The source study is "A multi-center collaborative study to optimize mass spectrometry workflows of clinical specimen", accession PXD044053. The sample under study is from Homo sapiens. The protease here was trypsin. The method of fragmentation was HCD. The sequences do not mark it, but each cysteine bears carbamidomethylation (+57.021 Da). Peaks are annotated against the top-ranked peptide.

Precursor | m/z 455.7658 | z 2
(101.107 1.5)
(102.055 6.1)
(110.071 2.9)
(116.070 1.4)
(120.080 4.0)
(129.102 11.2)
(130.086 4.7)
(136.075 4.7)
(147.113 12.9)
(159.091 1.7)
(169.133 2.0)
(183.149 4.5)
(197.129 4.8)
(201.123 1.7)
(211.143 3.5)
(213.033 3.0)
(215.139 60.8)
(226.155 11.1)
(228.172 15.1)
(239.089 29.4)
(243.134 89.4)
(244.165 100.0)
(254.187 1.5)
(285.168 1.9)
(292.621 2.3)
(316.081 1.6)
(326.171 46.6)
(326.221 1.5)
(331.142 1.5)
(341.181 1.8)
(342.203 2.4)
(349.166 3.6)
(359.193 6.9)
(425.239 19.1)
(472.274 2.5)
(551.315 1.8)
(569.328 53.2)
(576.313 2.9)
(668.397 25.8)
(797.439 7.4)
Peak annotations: 147.11: y1+ +K; 244.17: y2+ +P; 359.19: y3+ +D; 472.27: y4+ +L; 569.33: y5+ +P; 285.17: y5++; 668.40: y6+ +V; 797.44: y7+ +E; 243.13: b2+ +LE; 342.20: b3+ +V; 129.10: y1-H2O+; 130.09: y1-NH3+; 226.16: y2-H2O+; 341.18: y3-H2O+; 551.32: y5-H2O+; 215.14: a2+; 169.13: internal-VP-CO; 183.15: internal-PL-CO; 197.13: internal-VP; 211.14: internal-PL; 326.17: internal-EVP; 425.24: internal-VPLD; 101.11: Imm-K; 102.06: Imm-E
Best candidate: LEVPLDPK, probability 0.99
Modifications: none; Elemental formula: C42H71N9O13; Monoisotopic mass: 909.5171 Da; Explained intensity: 86%; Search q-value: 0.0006; Protein: Neuronal cell adhesion molecule (NRCAM, Q92823); Residues: 30-37; Organism: Homo sapiens; Peptide ends: one end was not made by the enzyme